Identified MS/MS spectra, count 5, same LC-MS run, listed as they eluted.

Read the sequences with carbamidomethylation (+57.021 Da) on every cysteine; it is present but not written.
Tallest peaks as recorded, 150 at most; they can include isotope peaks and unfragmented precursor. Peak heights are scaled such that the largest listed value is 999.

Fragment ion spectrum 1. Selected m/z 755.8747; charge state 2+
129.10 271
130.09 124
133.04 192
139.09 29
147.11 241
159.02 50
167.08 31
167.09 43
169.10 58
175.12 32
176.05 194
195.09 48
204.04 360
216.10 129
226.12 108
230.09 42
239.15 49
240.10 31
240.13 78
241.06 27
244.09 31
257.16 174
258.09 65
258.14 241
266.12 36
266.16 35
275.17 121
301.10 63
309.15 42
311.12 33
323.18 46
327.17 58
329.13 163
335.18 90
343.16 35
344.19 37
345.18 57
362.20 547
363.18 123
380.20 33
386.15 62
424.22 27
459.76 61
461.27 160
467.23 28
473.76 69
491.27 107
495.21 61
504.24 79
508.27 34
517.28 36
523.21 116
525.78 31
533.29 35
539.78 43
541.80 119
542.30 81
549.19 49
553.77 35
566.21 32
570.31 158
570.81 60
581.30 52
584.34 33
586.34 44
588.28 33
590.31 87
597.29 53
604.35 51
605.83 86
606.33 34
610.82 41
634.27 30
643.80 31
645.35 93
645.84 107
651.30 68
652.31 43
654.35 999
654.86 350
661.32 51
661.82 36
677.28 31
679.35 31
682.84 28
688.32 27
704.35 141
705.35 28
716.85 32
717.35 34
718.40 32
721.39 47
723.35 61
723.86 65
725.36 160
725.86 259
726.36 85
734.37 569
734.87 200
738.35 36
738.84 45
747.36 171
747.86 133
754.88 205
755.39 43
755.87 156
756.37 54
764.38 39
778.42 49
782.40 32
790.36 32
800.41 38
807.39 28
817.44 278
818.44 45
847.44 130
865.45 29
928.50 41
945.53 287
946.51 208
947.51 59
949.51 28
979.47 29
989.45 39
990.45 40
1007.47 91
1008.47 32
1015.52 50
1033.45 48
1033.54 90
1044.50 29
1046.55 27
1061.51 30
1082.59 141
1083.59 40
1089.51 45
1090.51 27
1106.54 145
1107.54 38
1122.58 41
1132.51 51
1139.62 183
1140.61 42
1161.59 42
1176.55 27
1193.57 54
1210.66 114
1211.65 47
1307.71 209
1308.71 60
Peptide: (carb)-CPAGHKLNEVSQK, very strong
Share of listed intensity explained: 60%; Organism: Homo sapiens
Fragment ions: 129.10 y1-H2O, 130.09 y1-NH3, 133.04 C(cam) immonium, 147.11 y1, 167.09 internal GH-CO, 169.10 internal PA, 176.05 a1, 195.09 internal GH, 204.04 b1, 216.10 internal SQ, 226.12 internal PAG, 244.09 internal NE, 257.16 y2-H2O, 258.14 y2-NH3, 266.12 internal AGH, 266.16 internal HK, 275.17 y2, 301.10 b2, 323.18 internal GHK, 343.16 internal NEV, 344.19 y3-H2O, 345.18 y3-NH3, 362.20 y3, 363.18 internal PAGH, 461.27 y4, 491.27 internal PAGHK, 533.29 y9-NH3(2+), 541.80 y9(2+), 542.30 y9(2+) 13C, 566.21 b5, 570.31 y10(2+), 570.81 y10(2+) 13C, 590.31 y5, 604.35 internal PAGHKL, 605.83 y11(2+), 606.33 y11(2+) 13C, 645.35 y12-H2O(2+), 645.84 y12-NH3(2+), 654.35 y12(2+), 654.86 y12(2+) 13C, 677.28 b6-NH3, 704.35 y6, 705.35 y6 13C, 747.36 prec-NH3(2+), 747.86 prec-NH3(2+) 13C, 755.87 prec(2+), 756.37 prec(2+) 13C, 790.36 b7-NH3, 800.41 y7-NH3, 807.39 b7, 817.44 y7, 818.44 y7 13C, 945.53 y8, 1033.45 b9-NH3, 1082.59 y9, 1083.59 y9 13C, 1122.58 y10-NH3, 1132.51 b10-NH3, 1139.62 y10, 1140.61 y10 13C, 1210.66 y11, 1307.71 y12, 1308.71 y12 13C

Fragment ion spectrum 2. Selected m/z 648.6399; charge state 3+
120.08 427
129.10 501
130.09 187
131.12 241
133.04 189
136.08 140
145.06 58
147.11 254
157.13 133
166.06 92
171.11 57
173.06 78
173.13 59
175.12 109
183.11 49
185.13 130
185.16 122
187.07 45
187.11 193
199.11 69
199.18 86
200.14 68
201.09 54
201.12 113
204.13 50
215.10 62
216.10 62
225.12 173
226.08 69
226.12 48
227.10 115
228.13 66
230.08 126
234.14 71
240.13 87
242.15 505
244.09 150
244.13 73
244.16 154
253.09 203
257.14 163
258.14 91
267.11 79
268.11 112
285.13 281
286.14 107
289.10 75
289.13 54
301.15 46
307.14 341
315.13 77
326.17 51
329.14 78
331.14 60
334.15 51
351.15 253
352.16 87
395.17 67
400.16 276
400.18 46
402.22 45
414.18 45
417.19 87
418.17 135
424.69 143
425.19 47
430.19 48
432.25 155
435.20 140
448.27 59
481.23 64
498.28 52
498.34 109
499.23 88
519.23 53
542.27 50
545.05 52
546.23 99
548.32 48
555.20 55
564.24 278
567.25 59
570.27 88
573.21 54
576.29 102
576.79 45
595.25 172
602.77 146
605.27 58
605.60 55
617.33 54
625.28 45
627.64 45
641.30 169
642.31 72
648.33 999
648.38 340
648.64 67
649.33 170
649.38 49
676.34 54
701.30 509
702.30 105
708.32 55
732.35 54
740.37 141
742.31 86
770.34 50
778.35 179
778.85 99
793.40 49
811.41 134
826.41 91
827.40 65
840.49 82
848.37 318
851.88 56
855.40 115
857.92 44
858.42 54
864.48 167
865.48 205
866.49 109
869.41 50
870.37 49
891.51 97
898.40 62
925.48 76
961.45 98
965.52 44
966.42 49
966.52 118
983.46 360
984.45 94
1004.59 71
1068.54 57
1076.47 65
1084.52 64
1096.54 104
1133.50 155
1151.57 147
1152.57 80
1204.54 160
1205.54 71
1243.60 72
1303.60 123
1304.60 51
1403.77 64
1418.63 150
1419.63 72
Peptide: LQFHDVAGDIFHQ(deam)QCK, very strong
Share of listed intensity explained: 55%; Organism: Homo sapiens
Fragment ions: 120.08 F immonium, 129.10 y1-H2O, 130.09 y1-NH3, 133.04 C(cam) immonium, 145.06 internal GD-CO, 147.11 y1, 171.11 internal VA, 173.06 internal GD, 187.11 internal DV-CO, 215.10 internal DV, 225.12 b2-NH3, 228.13 internal VAG, 242.15 b2, 244.09 internal AGD, 253.09 internal HD, 257.14 internal FH-CO, 267.11 internal HQ(deam), 285.13 internal FH, 286.14 internal DVA, 289.10 internal QC, 289.13 y2-H2O, 307.14 y2, 351.15 y5(2+), 352.16 internal HDV, 395.17 internal HQ(deam)Q, 400.16 internal FHD, 414.18 internal FHQ(deam), 417.19 y3-H2O, 418.17 y3-NH3, 424.69 y6(2+), 425.19 y6(2+) 13C, 435.20 y3, 481.23 y7(2+), 499.23 internal FHDV, 519.23 y13(3+), 546.23 y4-H2O, 555.20 internal HQ(deam)QC, 564.24 y4, 567.25 y9(2+), 602.77 y10(2+), 641.30 b5, 642.31 b5 13C, 648.64 prec(3+), 701.30 y5, 702.30 y5 13C, 740.37 b6, 778.35 y13(2+), 778.85 y13(2+) 13C, 793.40 b7-H2O, 811.41 b7, 848.37 y6, 851.88 y14(2+), 961.45 y7, 966.42 b9-NH3, 983.46 b9, 984.45 b9 13C, 1068.54 a10, 1076.47 y8, 1096.54 b10, 1133.50 y9, 1204.54 y10, 1205.54 y10 13C, 1243.60 b11, 1303.60 y11, 1304.60 y11 13C, 1418.63 y12, 1419.63 y12 13C

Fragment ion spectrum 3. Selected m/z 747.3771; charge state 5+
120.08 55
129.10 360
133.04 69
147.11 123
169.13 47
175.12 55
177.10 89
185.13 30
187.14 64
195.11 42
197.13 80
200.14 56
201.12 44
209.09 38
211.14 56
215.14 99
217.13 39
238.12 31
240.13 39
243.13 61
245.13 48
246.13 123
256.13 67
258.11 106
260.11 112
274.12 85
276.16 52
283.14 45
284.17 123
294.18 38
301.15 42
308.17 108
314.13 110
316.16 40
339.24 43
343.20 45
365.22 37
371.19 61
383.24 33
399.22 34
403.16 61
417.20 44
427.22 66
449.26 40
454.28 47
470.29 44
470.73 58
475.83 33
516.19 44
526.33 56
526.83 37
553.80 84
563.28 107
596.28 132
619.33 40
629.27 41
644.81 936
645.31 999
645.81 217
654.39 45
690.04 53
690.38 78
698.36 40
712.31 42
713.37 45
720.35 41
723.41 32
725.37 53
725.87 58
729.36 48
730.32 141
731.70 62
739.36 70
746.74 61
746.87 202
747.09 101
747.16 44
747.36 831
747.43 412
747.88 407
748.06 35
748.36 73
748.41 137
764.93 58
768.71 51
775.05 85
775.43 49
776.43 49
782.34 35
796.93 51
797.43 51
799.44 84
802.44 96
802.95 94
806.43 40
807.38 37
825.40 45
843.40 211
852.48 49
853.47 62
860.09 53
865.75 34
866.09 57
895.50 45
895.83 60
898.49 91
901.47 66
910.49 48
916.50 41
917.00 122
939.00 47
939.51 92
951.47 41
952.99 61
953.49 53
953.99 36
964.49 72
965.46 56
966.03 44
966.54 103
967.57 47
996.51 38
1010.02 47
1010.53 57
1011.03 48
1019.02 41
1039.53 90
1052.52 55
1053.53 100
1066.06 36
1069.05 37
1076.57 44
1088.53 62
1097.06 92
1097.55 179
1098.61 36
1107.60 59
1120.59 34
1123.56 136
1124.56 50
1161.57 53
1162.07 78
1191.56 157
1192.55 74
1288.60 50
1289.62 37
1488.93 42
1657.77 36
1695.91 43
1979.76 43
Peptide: LTSDPTDIPVVCLESDNGNIM(ox)IQKHDGITVAVHK, very strong
Share of listed intensity explained: 24%; Organism: Homo sapiens
Fragment ions: 129.10 y1-H2O, 133.04 C(cam) immonium, 147.11 y1, 187.14 a2, 197.13 b2-H2O, 215.14 b2, 284.17 y2, 308.17 internal AVH, 314.13 internal DPT, 383.24 y3, 403.16 internal CLE, 417.20 b4, 427.22 internal PTDI, 454.28 y4, 654.39 y6, 712.31 b7-H2O, 723.41 y13(2+), 730.32 b7, 731.70 y20(3+), 764.93 y14-CH4SO(2+), 796.93 y14(2+), 797.43 y14(2+) 13C, 825.40 b8-H2O, 843.40 b8, 853.47 y15(2+), 865.75 y23(3+), 866.09 y23(3+) 13C, 910.49 y16(2+), 939.00 y17(2+), 939.51 y9, 1039.53 b10, 1053.53 y19(2+), 1076.57 y10, 1088.53 y20-NH3(2+), 1097.06 y20(2+), 1097.55 y20(2+) 13C, 1120.59 b11-H2O, 1161.57 y21(2+), 1162.07 y21(2+) 13C, 1289.62 y23-NH3(2+)

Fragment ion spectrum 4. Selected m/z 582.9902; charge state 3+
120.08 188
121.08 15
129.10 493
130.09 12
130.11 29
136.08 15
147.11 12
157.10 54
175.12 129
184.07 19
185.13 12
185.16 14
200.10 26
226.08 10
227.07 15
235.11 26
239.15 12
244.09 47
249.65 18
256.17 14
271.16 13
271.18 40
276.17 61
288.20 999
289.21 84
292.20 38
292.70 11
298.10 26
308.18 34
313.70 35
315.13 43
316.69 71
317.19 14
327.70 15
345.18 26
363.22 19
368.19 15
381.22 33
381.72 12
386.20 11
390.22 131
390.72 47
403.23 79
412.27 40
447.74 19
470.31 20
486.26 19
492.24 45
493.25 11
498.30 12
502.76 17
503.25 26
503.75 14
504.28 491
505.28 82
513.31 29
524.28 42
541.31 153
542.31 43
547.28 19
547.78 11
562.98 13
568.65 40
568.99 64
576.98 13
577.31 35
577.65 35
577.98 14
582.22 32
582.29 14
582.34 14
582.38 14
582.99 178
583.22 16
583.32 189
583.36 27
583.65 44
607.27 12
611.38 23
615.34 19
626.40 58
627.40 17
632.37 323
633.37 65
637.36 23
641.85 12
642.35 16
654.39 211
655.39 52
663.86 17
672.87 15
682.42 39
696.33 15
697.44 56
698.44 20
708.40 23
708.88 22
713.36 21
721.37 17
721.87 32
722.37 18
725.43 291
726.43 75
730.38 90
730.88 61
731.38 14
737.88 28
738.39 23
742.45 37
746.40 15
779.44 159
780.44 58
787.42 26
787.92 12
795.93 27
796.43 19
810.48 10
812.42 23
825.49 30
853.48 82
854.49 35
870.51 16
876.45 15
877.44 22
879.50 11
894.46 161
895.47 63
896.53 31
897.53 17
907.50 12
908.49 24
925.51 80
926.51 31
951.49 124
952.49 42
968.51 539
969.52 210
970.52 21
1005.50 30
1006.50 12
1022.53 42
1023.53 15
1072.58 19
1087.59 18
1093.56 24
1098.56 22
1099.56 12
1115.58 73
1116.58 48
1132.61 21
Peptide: (carb)-LVREIAQDFKTDLR, very strong
Share of listed intensity explained: 88%
Fragment ions: 120.08 F immonium, 121.08 F immonium 13C, 129.10 a1, 130.11 a1 13C, 157.10 b1, 175.12 y1, 185.13 internal IA, 200.10 internal AQ, 244.09 internal QD, 256.17 b2, 271.16 b4(2+), 271.18 y2-NH3, 276.17 internal FK, 288.20 y2, 289.21 y2 13C, 308.18 y5-NH3(2+), 315.13 internal AQD, 316.69 y5(2+), 317.19 y5(2+) 13C, 327.70 b5(2+), 345.18 internal KTD, 363.22 b6(2+), 381.22 y6-H2O(2+), 381.72 y6-H2O(2+) 13C, 386.20 y3-NH3, 390.22 y6(2+), 390.72 y6(2+) 13C, 403.23 y3, 412.27 b3, 447.74 y7(2+), 486.26 y4-H2O, 492.24 internal DFKT, 493.25 internal DFKT 13C, 498.30 internal VREI, 502.76 y8-H2O(2+), 503.25 y8-NH3(2+), 503.75 y8-NH3(2+) 13C, 504.28 y4, 505.28 y4 13C, 513.31 a4, 524.28 b4-NH3, 541.31 b4, 542.31 b4 13C, 547.28 y9(2+), 547.78 y9(2+) 13C, 576.98 prec-H2O(3+), 577.31 prec-NH3(3+), 577.65 prec-NH3(3+) 13C, 577.98 prec-NH3(3+) 13C2, 582.99 prec(3+), 583.32 prec(3+) 13C, 583.65 prec(3+) 13C2, 615.34 y5-NH3, 626.40 a5, 627.40 a5 13C, 632.37 y5, 633.37 y5 13C, 637.36 b5-NH3, 654.39 b5, 655.39 b5 13C, 663.86 b11-H2O(2+), 672.87 b11(2+), 697.44 a6, 698.44 a6 13C, 708.40 b6-NH3, 721.37 b12-H2O(2+), 721.87 b12-NH3(2+), 722.37 b12-NH3(2+) 13C, 725.43 b6, 726.43 b6 13C, 730.38 b12(2+), 730.88 b12(2+) 13C, 731.38 b12(2+) 13C2, 737.88 y12-NH3(2+), 738.39 y12-NH3(2+) 13C, 746.40 y12(2+), 779.44 y6, 780.44 y6 13C, 787.42 y13-NH3(2+), 787.92 y13-NH3(2+) 13C, 795.93 y13(2+), 796.43 y13(2+) 13C, 825.49 a7, 853.48 b7, 854.49 b7 13C, 876.45 y7-H2O, 877.44 y7-NH3, 894.46 y7, 895.47 y7 13C, 951.49 b8-NH3, 952.49 b8-NH3 13C, 968.51 b8, 969.52 b8 13C, 970.52 b8 13C2, 1005.50 y8-NH3, 1006.50 y8-NH3 13C, 1022.53 y8, 1023.53 y8 13C, 1087.59 a9, 1093.56 y9, 1098.56 b9-NH3, 1099.56 b9-NH3 13C, 1115.58 b9, 1116.58 b9 13C

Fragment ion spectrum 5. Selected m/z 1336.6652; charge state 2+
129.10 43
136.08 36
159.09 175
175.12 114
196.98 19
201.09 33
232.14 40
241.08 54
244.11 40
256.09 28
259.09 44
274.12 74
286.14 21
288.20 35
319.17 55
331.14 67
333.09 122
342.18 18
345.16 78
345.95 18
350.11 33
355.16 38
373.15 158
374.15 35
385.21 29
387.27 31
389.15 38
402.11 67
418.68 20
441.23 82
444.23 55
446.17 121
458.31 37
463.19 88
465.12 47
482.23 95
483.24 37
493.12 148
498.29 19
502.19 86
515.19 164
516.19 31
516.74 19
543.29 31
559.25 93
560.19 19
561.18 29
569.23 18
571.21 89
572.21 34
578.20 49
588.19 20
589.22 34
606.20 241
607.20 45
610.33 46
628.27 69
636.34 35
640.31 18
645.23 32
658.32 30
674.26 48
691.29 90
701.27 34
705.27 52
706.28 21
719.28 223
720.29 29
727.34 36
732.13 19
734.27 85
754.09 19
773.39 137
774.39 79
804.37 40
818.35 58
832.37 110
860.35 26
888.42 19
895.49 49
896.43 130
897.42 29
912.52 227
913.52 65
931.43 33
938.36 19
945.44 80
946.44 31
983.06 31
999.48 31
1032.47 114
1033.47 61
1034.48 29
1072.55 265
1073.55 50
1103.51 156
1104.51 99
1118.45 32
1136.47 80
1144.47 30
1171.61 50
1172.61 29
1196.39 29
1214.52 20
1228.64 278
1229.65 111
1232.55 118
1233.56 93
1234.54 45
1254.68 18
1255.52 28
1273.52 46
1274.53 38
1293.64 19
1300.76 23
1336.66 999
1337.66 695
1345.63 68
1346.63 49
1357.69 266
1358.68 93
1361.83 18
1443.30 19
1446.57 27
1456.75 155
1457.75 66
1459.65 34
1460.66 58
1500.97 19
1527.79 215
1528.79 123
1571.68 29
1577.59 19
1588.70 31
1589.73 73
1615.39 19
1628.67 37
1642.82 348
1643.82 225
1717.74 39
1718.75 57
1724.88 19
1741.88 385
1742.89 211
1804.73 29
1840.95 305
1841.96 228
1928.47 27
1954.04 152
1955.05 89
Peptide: ICDGCIIVVDAVEGVCPQTQAVLR, very strong
Share of listed intensity explained: 54%; Organism: Homo sapiens
Fragment ions: 175.12 y1, 274.12 b2, 286.14 internal VDA, 288.20 y2, 331.14 internal GCI, 333.09 internal CDG, 385.21 internal VVDA, 387.27 y3, 389.15 b3, 444.23 internal GCII, 446.17 b4, 458.31 y4, 493.12 internal CDGC, 578.20 a5, 588.19 b5-H2O, 606.20 b5, 607.20 b5 13C, 691.29 a6, 701.27 b6-H2O, 719.28 b6, 720.29 b6 13C, 804.37 a7, 832.37 b7, 895.49 y8-NH3, 912.52 y8, 913.52 y8 13C, 931.43 b8, 1072.55 y9, 1073.55 y9 13C, 1228.64 y11, 1229.65 y11 13C, 1336.66 prec(2+), 1357.69 y12, 1358.68 y12 13C, 1456.75 y13, 1457.75 y13 13C, 1527.79 y14, 1528.79 y14 13C, 1642.82 y15, 1643.82 y15 13C, 1741.88 y16, 1742.89 y16 13C, 1840.95 y17, 1841.96 y17 13C, 1954.04 y18, 1955.05 y18 13C

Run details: The sample under study is from Homo sapiens. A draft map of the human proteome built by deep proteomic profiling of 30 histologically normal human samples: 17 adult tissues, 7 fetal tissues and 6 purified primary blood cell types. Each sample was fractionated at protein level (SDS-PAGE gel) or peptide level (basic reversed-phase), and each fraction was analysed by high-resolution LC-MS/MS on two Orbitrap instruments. Protease: trypsin. Fragmentation mode: HCD.